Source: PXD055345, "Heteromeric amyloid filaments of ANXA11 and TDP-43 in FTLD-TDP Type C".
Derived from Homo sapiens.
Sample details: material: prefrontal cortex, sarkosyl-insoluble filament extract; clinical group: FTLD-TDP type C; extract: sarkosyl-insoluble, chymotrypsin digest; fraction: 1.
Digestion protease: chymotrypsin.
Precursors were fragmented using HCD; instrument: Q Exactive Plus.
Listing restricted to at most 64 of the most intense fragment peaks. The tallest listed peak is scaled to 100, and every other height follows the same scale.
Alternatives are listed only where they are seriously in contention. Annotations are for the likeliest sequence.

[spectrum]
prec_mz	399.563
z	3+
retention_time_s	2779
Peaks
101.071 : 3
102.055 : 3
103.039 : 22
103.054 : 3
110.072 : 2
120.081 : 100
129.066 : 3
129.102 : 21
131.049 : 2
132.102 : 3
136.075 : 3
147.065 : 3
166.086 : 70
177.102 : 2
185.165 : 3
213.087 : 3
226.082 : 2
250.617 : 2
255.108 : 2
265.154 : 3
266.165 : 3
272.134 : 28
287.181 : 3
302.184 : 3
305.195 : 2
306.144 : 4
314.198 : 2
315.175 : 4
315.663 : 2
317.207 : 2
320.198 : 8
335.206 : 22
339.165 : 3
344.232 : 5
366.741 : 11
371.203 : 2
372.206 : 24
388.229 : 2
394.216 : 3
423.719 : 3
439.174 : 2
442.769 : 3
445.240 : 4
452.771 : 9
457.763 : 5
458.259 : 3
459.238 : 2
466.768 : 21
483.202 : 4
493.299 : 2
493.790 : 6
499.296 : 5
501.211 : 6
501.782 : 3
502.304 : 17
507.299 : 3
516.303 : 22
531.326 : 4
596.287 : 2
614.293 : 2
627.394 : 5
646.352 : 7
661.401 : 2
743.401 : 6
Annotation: 120.081 [imm. F]; 166.086 [y1]; 177.102 [b3-H2O^2]; 255.108 [b2-NH3]; 265.154 [y2]; 272.134 [b2]; 305.195 [b5-H2O^2]; 306.144 [int TGF]; 314.198 [b5^2]; 371.203 [b3]; 457.763 [b8-H2O^2]; 458.259 [b8-NH3^2]; 466.768 [b8^2]; 499.296 [b4]; 507.299 [b9-H2O^2]; 516.303 [b9^2]; 627.394 [b5]
Leading candidate: RDVKKTGFVF
Probability correct: 99%
Mods: none
Chemical formula: C56H89N15O14
Monoisotopic mass: 1195.6713 Da
Explained intensity: 52%
Protein's organism: Homo sapiens
Precursor neutral mass: 1195.667 Da
Residues whose order the peaks leave open: R1-D2, T6-F8